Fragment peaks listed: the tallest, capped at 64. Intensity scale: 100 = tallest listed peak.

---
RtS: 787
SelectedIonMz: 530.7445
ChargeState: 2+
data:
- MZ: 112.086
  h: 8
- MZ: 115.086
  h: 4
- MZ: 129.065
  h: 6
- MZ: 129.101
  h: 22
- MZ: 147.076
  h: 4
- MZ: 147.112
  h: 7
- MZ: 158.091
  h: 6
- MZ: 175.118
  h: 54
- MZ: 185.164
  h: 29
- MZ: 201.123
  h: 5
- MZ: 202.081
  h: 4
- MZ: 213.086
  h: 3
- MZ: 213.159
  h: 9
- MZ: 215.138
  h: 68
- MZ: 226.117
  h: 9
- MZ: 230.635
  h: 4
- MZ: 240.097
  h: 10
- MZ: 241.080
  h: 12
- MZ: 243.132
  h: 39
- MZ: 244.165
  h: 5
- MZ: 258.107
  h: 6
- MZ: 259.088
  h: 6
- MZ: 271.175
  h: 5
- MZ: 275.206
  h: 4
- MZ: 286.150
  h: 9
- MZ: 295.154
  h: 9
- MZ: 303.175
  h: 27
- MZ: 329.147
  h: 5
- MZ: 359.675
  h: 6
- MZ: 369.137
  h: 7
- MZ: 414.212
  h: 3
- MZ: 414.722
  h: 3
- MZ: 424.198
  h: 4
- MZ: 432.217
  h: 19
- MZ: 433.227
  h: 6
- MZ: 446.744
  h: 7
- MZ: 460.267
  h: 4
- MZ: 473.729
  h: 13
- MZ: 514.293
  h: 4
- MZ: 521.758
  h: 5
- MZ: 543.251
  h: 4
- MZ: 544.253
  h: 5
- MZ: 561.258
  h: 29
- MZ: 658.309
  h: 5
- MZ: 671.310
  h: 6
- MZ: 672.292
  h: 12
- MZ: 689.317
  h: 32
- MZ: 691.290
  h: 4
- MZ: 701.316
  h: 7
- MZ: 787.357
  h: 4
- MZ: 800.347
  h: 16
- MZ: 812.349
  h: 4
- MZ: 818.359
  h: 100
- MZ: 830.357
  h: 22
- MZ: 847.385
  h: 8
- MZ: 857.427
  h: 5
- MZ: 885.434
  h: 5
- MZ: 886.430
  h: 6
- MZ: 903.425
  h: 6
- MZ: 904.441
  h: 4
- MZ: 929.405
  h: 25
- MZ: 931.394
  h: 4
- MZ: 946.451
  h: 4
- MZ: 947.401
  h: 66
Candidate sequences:
1. IEEQEEQR | 0.99
Modifications: none
Theoretical neutral mass: 1059.4833 Da
Matched intensity: 61%
Bonds covered: 7 of 7
Protein: Eukaryotic translation initiation factor 4 gamma 3 (EIF4G3, O43432)
Location: 1005-1012
Protein's organism: Homo sapiens
Fragment ions: 112.086 [imm. R-NH3]; 158.091 [y1-NH3+]; 175.118 [y1+]; 215.138 [a2+]; 240.097 [int(EQ-H2O)]; 243.132 [b2+]; 258.107 [int(EQ)]; 286.150 [y2-NH3+]; 303.175 [y2+]; 432.217 [y3+]; 543.251 [y4-H2O+]; 561.258 [y4+]; 671.310 [y5-H2O+]; 672.292 [y5-NH3+]; 689.317 [y5+]; 800.347 [y6-H2O+]; 818.359 [y6+]; 947.401 [y7+]

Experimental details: Taxonomy: Homo sapiens. Experimental condition: strain: A549; material: cell lysate immunoprecipitate; extract: anti-FLAG immunoprecipitation. The proteins underwent trypsin digestion. Recorded with HCD fragmentation (instrument: Orbitrap Exploris 480).